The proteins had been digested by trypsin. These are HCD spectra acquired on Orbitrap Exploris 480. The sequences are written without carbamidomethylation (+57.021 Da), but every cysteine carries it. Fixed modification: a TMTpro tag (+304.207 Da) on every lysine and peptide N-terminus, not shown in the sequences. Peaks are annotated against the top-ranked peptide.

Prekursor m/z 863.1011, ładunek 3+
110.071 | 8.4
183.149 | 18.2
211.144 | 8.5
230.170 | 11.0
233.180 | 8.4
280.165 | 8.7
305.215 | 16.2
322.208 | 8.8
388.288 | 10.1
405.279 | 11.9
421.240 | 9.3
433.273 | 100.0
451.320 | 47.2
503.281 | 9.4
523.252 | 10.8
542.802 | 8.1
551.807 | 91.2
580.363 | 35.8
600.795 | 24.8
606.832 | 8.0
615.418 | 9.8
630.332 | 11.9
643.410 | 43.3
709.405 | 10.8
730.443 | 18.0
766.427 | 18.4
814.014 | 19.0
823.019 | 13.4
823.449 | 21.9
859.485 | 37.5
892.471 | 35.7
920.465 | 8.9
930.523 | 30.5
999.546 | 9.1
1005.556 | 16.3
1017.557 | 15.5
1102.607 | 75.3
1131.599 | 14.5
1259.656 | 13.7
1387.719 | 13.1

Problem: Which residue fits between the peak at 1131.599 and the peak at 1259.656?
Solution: The gap is 128.057, which matches glutamine (Q), residue mass 128.059.

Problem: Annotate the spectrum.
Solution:
  433.27 b1
  551.81 y8-H3PO4²⁺
  1102.61 y8-H3PO4
  451.32 y1
  643.41 b3
  859.49 b5
  580.36 y2
  892.47 y6-H3PO4
  930.52 b6
  600.80 y8²⁺
  823.45 y5
  766.43 y4
  183.15 internal PL-CO
  730.44 b4
  1005.56 y7-H3PO4
  305.22 cleaved tag
  1017.56 b7
  1131.60 b8
  1259.66 b9
  1387.72 b10
  405.28 a1
  709.41 y3
  615.42 a3
  503.28 y7-H3PO4²⁺
  999.55 b7-H2O
  211.14 internal PL

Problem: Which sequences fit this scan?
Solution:
1. QPLSEASNQQPLS(ph)GGEEK, 99%